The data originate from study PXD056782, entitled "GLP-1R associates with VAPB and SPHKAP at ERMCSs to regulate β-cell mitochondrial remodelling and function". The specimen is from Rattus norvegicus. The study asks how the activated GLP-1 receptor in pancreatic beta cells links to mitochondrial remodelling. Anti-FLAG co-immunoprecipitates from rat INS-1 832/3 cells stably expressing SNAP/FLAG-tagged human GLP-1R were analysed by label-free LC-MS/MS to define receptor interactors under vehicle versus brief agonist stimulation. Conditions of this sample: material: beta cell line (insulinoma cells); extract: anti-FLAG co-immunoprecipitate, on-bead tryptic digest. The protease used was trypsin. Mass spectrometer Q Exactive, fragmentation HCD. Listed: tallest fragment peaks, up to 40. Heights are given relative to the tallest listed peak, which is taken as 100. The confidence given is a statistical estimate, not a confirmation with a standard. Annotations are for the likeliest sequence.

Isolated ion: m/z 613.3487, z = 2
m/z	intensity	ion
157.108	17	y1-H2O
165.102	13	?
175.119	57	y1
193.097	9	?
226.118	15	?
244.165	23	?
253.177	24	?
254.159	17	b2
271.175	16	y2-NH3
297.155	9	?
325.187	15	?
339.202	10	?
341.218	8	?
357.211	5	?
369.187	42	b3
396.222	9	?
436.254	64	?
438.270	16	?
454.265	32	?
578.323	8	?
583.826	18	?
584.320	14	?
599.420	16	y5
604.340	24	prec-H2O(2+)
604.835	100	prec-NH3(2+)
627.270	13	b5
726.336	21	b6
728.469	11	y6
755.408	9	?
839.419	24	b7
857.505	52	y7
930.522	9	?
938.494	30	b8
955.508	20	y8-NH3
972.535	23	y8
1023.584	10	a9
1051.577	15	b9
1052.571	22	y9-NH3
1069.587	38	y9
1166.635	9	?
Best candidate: RPDEEVLVLR
Conf.: 0.99
Next best: none found
Mods: none | Chemical formula: C53H92N16O17 | Error: +0.2 ppm | Share of listed intensity explained: 64% | Backbone bonds with an ion: 9 of 9 | Measured neutral mass: 1224.683 Da | Residues the ladder does not order: none